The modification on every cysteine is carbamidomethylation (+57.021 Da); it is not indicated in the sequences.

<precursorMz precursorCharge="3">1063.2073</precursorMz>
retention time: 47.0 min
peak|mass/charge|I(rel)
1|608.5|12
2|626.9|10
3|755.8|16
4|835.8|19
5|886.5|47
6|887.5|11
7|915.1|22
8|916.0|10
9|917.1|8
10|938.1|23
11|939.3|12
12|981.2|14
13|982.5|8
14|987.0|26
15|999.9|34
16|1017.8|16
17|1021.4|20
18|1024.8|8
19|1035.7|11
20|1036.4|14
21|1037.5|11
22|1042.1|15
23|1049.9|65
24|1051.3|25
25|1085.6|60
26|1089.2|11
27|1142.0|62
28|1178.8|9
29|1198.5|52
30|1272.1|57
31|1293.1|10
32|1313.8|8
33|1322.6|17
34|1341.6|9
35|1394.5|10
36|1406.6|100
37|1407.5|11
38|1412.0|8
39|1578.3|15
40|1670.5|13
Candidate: EVM[Oxidation]PATFLIAGNVGTPEAVRELENAGADATK
How sure: fairly confident
PTMs: oxidation on M3
Molecular formula: C137H223N37O48S
Calculated mass: 3186.5867 Da
Mass error: +4.2 ppm
Backbone bonds with an ion: 12 of 30
From protein: GMP reductase (guaC, A0A2T5IK28)
Protein positions: 135-165
Taxon: Trichococcus patagoniensis
Neutral mass: 3186.600 Da
Peak identities:
835.8,y(16)(2+)
886.5,y(17)(2+)
915.1,y(18)(2+)
1021.4,y(20)(2+)
1049.9,y(21)(2+)
1085.6,y(22)(2+)
1142.0,y(23)(2+)
1198.5,y(24)(2+)
1272.1,y(25)(2+)
1322.6,y(26)(2+)
1406.6,y(28)(2+)
1035.7,b(20)(2+)
1313.8,b(25)(2+) or y(26)-H2O(2+)

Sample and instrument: organism=Trichococcus patagoniensis. Experimental condition: strain: DSM 18806T; material: cells; treatment: growth at 0 °C; extract: French press lysate, in-gel tryptic digest; fraction: gel slice c. The proteins underwent trypsin digestion. The fragmentation method was CID, and the measurements were made on LTQ Orbitrap. Expect fragment mass errors of up to 0.5 m/z.